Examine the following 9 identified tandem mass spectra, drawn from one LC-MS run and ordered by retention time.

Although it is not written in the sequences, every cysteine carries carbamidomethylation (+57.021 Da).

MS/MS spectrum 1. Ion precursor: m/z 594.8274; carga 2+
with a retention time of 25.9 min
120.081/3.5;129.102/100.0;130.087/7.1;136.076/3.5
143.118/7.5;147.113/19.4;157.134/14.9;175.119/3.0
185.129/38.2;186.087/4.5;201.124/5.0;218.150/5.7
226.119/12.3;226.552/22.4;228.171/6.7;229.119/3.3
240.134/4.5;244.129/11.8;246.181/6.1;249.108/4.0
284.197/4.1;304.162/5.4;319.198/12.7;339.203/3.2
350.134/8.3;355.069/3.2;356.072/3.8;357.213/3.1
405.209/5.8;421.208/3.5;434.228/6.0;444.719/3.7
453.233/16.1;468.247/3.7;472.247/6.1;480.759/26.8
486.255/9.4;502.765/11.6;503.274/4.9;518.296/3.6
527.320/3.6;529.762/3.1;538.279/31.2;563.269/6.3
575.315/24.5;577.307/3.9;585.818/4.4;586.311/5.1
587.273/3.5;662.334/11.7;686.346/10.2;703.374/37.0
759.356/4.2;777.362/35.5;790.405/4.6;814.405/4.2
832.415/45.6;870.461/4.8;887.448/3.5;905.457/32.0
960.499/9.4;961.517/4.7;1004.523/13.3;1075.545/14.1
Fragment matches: 147.11 [y1], 218.15 [y2], 319.20 [y3], 434.23 [y4], 563.27 [y5], 662.33 [y6], 777.36 [y7], 905.46 [y8], 453.23 [y8++], 1004.52 [y9], 502.77 [y9++], 538.28 [y10++], 185.13 [b2], 284.20 [b3], 527.32 [b5], 870.46 [b8], 486.26 [b9++], 129.10 [y1-H2O], 130.09 [y1-NH3], 201.12 [y2-NH3], 759.36 [y7-H2O], 887.45 [y8-H2O], 444.72 [y8-NH3++], 157.13 [a2], 585.82 [precursor-H2O++], 586.31 [precursor-NH3++], 228.17 [internal VK], 229.12 [internal VE], 244.13 [internal KD]
Leading candidate: IAVKDVEDTAK [99%]
Modified residues: none
Calculated mass: 1187.6398 Da
Precursor error: +0.4 ppm
Observed mass: 1187.640 Da

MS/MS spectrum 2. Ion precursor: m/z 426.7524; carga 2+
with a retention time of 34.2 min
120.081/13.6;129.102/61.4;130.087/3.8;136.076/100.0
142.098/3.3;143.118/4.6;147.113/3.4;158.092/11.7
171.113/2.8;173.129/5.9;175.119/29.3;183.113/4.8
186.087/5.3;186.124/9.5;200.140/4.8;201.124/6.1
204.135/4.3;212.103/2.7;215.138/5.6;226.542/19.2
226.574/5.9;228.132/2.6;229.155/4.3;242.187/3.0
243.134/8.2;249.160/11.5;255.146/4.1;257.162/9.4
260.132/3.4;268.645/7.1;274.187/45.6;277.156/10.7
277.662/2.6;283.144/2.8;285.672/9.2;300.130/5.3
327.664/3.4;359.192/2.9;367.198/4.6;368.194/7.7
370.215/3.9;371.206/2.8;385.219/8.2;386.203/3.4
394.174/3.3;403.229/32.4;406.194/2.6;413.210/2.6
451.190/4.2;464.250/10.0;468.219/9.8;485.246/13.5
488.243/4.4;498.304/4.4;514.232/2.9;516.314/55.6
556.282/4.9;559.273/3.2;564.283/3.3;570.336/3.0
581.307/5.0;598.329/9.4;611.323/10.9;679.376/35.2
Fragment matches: 147.11 [y1], 204.14 [y2], 367.20 [y3], 464.25 [y4], 611.32 [y5], 370.22 [y6++], 242.19 [b2], 129.10 [y1-H2O], 130.09 [y1-NH3], 186.12 [y2-H2O], 120.08 [imm. F], 136.08 [imm. Y]
Leading candidate: IKFPYGK [99%]
Modified residues: none
Calculated mass: 851.4905 Da
Precursor error: -0.3 ppm
Observed mass: 851.490 Da

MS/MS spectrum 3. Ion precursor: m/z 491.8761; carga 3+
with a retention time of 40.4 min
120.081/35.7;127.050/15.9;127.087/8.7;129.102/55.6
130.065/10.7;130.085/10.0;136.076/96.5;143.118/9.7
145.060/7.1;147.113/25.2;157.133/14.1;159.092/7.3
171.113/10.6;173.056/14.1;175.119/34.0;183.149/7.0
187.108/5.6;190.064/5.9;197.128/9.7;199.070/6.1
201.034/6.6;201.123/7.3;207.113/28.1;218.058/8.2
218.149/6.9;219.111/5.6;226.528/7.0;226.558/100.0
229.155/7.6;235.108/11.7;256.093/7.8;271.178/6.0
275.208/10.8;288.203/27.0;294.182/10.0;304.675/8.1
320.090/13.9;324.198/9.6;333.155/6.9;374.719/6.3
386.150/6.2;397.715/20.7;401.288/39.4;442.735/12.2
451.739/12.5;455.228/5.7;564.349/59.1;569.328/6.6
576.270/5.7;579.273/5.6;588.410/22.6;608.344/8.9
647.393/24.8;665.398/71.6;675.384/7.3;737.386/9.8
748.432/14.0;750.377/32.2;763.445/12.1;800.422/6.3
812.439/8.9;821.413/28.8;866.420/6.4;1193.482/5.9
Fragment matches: 147.11 [y1], 218.15 [y2], 608.34 [y5], 304.68 [y5++], 737.39 [y6], 866.42 [y7], 218.06 [b2], 129.10 [y1-H2O], 130.09 [y1-NH3], 201.12 [y2-NH3], 190.06 [a2], 120.08 [imm. F], 159.09 [imm. W]
Leading candidate: GCM(ox)GWEEFDKAK [90%]
Modified residues: oxidation on M3
Calculated mass: 1472.6064 Da
Precursor error: +0.0 ppm
Observed mass: 1472.606 Da

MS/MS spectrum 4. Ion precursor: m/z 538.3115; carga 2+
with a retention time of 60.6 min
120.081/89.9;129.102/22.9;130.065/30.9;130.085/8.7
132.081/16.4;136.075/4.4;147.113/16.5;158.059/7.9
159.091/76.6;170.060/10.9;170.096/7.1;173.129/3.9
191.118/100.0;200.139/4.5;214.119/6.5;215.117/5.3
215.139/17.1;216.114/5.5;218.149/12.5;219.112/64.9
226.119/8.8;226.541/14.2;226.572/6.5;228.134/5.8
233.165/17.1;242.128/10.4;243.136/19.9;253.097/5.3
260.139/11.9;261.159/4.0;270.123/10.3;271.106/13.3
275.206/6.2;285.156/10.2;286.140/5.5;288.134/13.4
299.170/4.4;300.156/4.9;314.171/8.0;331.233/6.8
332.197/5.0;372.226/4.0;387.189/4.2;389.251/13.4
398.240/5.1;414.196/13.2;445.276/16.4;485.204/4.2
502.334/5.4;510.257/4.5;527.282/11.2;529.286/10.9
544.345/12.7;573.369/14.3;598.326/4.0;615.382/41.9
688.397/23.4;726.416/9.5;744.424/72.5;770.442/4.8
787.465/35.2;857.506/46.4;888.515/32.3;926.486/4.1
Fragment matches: 147.11 [y1], 218.15 [y2], 331.23 [y3], 445.28 [y4], 544.35 [y5], 615.38 [y6], 744.42 [y7], 857.51 [y8], 219.11 [b2], 332.20 [b3], 129.10 [y1-H2O], 130.09 [y1-NH3], 200.14 [y2-H2O], 726.42 [y7-H2O], 191.12 [a2], 214.12 [internal VN], 228.13 [internal NI], 233.17 [internal FI-CO], 261.16 [internal FI], 285.16 [internal AVN], 299.17 [internal NIA], 300.16 [internal EAV], 314.17 [internal IEA], 398.24 [internal AVNI], 414.20 [internal EAVN], 120.08 [imm. F]
Leading candidate: AFIEAVNIAK [99%]
Modified residues: none
Calculated mass: 1074.6073 Da
Precursor error: +1.0 ppm
Observed mass: 1074.608 Da

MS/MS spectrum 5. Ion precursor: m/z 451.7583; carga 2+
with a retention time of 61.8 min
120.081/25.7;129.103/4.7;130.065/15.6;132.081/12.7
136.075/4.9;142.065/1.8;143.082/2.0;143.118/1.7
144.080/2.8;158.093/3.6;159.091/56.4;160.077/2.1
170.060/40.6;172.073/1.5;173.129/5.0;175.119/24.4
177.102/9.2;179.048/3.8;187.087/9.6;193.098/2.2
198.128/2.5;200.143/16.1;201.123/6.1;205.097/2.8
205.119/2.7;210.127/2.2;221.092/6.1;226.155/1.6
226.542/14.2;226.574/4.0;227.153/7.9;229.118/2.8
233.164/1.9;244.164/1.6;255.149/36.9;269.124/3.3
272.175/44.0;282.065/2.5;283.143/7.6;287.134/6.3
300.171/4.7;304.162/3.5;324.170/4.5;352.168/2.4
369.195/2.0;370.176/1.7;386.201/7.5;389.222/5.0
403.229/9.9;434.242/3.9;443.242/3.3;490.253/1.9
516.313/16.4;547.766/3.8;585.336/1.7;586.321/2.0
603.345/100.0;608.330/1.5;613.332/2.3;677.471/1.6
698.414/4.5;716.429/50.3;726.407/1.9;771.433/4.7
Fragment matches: 175.12 [y1], 304.16 [y2], 403.23 [y3], 516.31 [y4], 603.35 [y5], 716.43 [y6], 300.17 [b2], 158.09 [y1-NH3], 287.13 [y2-NH3], 386.20 [y3-NH3], 585.34 [y5-H2O], 586.32 [y5-NH3], 698.41 [y6-H2O], 369.20 [b3-H2O], 272.18 [a2], 443.24 [precursor-NH3++], 173.13 [internal LS-CO], 201.12 [internal LS], 229.12 [internal VE], 159.09 [imm. W]
Leading candidate: WLSIVER [99%]
Modified residues: none
Calculated mass: 901.5022 Da
Precursor error: -0.1 ppm
Observed mass: 901.502 Da

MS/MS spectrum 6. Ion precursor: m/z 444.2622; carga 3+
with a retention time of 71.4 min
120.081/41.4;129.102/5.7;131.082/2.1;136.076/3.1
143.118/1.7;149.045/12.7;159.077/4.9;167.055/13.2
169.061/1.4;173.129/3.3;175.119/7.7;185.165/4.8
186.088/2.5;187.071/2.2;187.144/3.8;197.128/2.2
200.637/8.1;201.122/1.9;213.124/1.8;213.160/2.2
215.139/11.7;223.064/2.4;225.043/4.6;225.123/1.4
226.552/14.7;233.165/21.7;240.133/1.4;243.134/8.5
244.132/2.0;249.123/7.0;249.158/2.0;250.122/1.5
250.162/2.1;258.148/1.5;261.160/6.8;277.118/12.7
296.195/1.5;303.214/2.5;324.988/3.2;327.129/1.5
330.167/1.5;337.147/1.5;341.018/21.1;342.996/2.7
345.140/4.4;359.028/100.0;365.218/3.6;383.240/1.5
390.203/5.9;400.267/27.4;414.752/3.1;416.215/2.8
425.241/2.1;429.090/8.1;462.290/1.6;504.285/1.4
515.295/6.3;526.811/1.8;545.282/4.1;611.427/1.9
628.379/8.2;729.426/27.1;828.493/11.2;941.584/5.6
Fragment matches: 175.12 [y1], 303.21 [y2], 400.27 [y3], 200.64 [y3++], 515.30 [y4], 258.15 [y4++], 628.38 [y5], 729.43 [y6], 365.22 [y6++], 828.49 [y7], 414.75 [y7++], 941.58 [y8], 261.16 [b2], 390.20 [b3], 383.24 [y3-NH3], 462.29 [y8-H2O++], 526.81 [y9-H2O++], 233.17 [a2], 330.17 [internal TLD], 120.08 [imm. F]
Leading candidate: LFELVTLDPKR [99%]
Modified residues: none
Calculated mass: 1329.7656 Da
Precursor error: -0.6 ppm
Observed mass: 1329.765 Da

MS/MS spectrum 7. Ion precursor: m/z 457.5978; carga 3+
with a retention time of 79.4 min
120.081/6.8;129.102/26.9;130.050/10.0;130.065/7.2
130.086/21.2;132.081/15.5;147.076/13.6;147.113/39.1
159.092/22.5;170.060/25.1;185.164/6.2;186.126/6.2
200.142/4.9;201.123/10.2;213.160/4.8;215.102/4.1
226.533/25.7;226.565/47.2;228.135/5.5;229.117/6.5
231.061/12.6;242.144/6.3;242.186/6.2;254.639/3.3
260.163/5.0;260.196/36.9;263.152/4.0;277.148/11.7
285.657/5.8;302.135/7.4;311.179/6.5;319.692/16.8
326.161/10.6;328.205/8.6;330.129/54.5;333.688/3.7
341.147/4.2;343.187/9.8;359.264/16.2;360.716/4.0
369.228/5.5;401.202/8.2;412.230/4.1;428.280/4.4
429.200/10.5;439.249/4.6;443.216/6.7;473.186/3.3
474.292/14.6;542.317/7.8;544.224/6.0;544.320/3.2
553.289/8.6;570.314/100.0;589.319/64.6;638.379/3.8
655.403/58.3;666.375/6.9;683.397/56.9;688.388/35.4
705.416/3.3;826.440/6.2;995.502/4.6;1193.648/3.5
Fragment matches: 147.11 [y1], 260.20 [y2], 359.26 [y3], 474.29 [y4], 589.32 [y5], 688.39 [y6], 343.19 [b2], 570.31 [b4], 285.66 [b4++], 683.40 [b5], 129.10 [y1-H2O], 130.09 [y1-NH3], 242.19 [y2-H2O], 326.16 [b2-NH3], 439.25 [b3-NH3], 553.29 [b4-NH3], 277.15 [b4-NH3++], 666.38 [b5-NH3], 333.69 [b5-NH3++], 995.50 [b8-NH3], 428.28 [a3], 542.32 [a4], 655.40 [a5], 185.16 [internal IV-CO], 213.16 [internal IV], 215.10 [internal VD], 228.14 [internal LN], 231.06 [internal DD], 330.13 [internal VDD], 429.20 [internal VDDV], 443.22 [internal IVDD], 159.09 [imm. W]
Leading candidate: WRLNIVDDVLK [99%]
Modified residues: none
Calculated mass: 1369.7718 Da
Precursor error: -0.2 ppm
Observed mass: 1369.772 Da

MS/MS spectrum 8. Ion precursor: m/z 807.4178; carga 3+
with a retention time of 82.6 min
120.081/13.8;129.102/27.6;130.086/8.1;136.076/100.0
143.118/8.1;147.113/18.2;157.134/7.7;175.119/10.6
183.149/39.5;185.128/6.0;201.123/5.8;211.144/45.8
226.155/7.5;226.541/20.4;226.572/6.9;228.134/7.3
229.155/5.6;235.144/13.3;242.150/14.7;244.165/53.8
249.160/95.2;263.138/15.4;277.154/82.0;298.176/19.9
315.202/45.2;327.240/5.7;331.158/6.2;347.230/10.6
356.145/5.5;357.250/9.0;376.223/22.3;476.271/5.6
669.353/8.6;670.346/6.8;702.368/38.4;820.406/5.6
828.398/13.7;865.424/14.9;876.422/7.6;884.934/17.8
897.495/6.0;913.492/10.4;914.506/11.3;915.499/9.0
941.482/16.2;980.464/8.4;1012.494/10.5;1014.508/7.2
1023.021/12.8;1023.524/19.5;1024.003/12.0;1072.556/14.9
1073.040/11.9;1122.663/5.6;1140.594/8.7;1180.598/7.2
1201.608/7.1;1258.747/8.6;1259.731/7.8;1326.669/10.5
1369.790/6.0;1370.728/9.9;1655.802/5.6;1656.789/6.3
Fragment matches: 147.11 [y1], 347.23 [y3], 476.27 [y4], 702.37 [y6], 865.42 [y7], 1012.49 [y8], 1140.59 [y9], 1326.67 [y11], 1655.80 [y14], 828.40 [y14++], 884.93 [y15++], 941.48 [y16++], 1023.02 [y17++], 1072.56 [y18++], 277.15 [b2], 376.22 [b3], 129.10 [y1-H2O], 130.09 [y1-NH3], 876.42 [y15-NH3++], 1014.51 [y17-NH3++], 249.16 [a2], 201.12 [internal SL], 228.13 [internal LN], 235.14 [internal VY-CO], 263.14 [internal VY], 356.15 [internal PEE], 120.08 [imm. F], 136.08 [imm. Y], 1023.52 [y17++ 13C]
Leading candidate: YLVYLLNNTGEKFYPEESLK [99%]
Modified residues: none
Calculated mass: 2419.2311 Da
Precursor error: +0.2 ppm
Observed mass: 2419.232 Da

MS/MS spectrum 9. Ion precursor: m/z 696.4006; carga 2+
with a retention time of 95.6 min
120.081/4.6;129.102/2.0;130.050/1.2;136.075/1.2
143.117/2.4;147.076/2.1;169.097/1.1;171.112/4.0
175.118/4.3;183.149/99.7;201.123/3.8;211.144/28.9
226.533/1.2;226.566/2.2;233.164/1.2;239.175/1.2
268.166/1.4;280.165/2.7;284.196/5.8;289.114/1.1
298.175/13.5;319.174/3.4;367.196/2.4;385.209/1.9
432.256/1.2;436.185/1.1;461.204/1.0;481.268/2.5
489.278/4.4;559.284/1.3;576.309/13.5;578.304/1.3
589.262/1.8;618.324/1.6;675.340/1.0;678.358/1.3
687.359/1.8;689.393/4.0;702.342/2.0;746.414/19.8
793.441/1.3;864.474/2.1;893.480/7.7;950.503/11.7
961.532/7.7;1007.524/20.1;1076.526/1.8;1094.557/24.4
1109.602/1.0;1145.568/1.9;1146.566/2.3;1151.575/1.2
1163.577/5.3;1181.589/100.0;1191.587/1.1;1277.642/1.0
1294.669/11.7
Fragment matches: 793.44 [y6], 864.47 [y7], 961.53 [y8], 481.27 [y8++], 171.11 [b2], 284.20 [b3], 129.10 [y1-H2O], 143.12 [a2], 120.08 [imm. F], 136.08 [imm. Y]
Leading candidate: GLLFPAYEQLLK [90%]
Modified residues: none
Calculated mass: 1390.7860 Da
Precursor error: +0.4 ppm
Observed mass: 1390.787 Da

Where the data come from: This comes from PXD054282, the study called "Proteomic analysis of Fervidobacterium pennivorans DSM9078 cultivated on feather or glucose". Organism: Fervidobacterium pennivorans DSM 9078. Experimental condition: strain: DSM 9078; genome: CP003260. The sample was digested using trypsin. The spectra were recorded on Orbitrap Exploris 480.